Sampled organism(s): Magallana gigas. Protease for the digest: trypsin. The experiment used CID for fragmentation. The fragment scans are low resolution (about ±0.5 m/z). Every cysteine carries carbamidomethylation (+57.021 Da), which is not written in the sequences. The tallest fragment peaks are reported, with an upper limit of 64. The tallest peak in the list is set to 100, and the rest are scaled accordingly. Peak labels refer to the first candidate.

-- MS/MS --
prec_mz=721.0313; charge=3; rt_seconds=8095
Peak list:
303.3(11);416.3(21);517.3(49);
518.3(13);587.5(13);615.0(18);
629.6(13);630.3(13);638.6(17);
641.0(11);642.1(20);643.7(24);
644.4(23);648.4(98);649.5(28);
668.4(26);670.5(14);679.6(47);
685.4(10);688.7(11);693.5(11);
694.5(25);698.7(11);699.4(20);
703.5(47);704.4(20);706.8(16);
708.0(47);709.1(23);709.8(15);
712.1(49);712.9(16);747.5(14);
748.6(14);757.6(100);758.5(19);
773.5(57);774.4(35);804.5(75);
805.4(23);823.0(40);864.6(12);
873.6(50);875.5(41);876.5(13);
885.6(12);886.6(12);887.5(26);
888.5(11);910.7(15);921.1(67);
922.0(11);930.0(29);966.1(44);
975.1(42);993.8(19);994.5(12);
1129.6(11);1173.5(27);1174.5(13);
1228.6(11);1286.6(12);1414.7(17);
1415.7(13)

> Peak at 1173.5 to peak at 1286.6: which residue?
The observed gap, 113.1, agrees with the residue mass of leucine or isoleucine (L/I), 113.1.

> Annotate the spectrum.
303.3 → y2 +QR
416.3 → y3 +L
517.3 → y4 +T
648.4 → y5 +M
747.5 → y6 +V
804.5 → y7 +G
875.5 → y8 +A
694.5 → y13 2+
910.7 → y17 2+
975.1 → y18 2+ +E
887.5 → b8
1173.5 → b11 +GND
587.5 → b11 2+
1286.6 → b12 +L
643.7 → b12 2+
679.6 → b13 2+ +A
1414.7 → b14 +G
708.0 → b14 2+
757.6 → b15 2+ +V
823.0 → b16 2+ +M
873.6 → b17 2+ +T
930.0 → b18 2+ +L
630.3 → y5-H2O
685.4 → y13-H2O 2+
670.5 → b13-H2O 2+
864.6 → b17-H2O 2+
921.1 → b18-H2O 2+
518.3 → y4 isotope
649.5 → y5 isotope
805.4 → y7 isotope
876.5 → y8 isotope
888.5 → b8 isotope
1174.5 → b11 isotope
1415.7 → b14 isotope

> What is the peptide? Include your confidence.
VIESTDELGNDLAGVMTLQR (0.99)

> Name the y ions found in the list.
y2, y3, y4, y5, y6, y7, y8, y13, y17 and y18.

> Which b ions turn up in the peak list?
b8, b11, b12, b13, b14, b15, b16, b17 and b18.